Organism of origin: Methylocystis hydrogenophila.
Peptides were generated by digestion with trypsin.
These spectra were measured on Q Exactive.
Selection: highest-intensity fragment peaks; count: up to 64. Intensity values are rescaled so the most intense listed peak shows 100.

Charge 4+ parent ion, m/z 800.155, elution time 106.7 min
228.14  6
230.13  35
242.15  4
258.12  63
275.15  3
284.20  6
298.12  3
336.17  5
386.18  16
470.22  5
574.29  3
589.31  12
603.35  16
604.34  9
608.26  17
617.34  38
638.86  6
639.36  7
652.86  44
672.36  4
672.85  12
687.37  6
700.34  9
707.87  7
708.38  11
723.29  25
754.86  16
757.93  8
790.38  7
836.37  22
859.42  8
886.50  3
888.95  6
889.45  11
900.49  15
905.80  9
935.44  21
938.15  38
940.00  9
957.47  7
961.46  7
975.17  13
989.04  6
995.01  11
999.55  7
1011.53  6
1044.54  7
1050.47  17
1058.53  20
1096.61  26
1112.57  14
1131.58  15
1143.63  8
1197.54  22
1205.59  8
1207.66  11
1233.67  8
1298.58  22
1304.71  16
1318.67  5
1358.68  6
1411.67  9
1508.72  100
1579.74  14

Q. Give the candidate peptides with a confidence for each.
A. AWQPPSGLHPTLPVHAPLTFDVIDC(+57.02)WSR [99%]

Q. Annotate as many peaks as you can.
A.
| m/z | ion |
|---|---|
| 230.13 | a2 |
| 258.12 | b2 |
| 336.17 | internal HPT |
| 386.18 | b3 |
| 574.29 | internal PLTFD |
| 589.31 | internal PPSGLH |
| 608.26 | y4 |
| 723.29 | y5 |
| 754.86 | y12²⁺ |
| 790.38 | y13²⁺ |
| 836.37 | y6 |
| 905.80 | y24³⁺ |
| 935.44 | y7 |
| 938.15 | y25³⁺ |
| 957.47 | b9-NH3 |
| 1050.47 | y8 |
| 1112.57 | y19²⁺ |
| 1197.54 | y9 |
| 1298.58 | y10 |
| 1411.67 | y11 |
| 1508.72 | y12 |
| 1579.74 | y13 |

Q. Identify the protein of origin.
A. Transglutaminase family protein (F7D13_13615, A0ABX6EJQ6, Methylocystis rosea), residues 1006 to 1033; the same sequence is also encoded elsewhere (other genes: 1).

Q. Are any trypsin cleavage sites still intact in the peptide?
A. Zero missed sites.

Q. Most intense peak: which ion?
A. You are looking at y12 at m/z 1508.72, which corresponds to the last 12 residues (PLTFDVIDCWSR), charge 1+.